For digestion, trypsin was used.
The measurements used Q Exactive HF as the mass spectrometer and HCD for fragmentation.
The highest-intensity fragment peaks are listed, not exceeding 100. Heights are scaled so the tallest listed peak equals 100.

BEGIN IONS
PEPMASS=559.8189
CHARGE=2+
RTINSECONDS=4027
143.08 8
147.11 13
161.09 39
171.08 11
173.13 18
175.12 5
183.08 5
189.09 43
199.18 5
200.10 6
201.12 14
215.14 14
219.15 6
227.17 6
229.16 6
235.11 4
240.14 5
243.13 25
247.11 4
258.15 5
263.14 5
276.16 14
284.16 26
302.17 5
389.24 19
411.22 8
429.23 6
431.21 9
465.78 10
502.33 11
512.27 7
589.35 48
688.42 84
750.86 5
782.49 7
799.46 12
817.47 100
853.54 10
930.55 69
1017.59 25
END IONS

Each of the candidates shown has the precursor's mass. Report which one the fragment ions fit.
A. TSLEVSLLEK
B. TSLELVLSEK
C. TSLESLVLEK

Answer: A
The b and y ion matches total 13 for A, 10 for B and 11 for C.

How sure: very strong, 99%
Peak annotations: 147.11 (y1) | 161.09 (a2) | 171.08 (b2-18) | 173.13 (int SL-28) | 189.09 (b2) | 199.18 (int LL-28) | 201.12 (int SL) | 215.14 (int LE-28) | 227.17 (int LL) | 243.13 (int LE) | 258.15 (y2-18) | 276.16 (y2) | 284.16 (b3-18) | 302.17 (b3) | 389.24 (y3) | 429.23 (int SLEV) | 431.21 (b4) | 465.78 (y8^2) | 502.33 (y4) | 512.27 (b5-18) | 589.35 (y5) | 688.42 (y6) | 799.46 (y7-18) | 817.47 (y7) | 930.55 (y8) | 1017.59 (y9)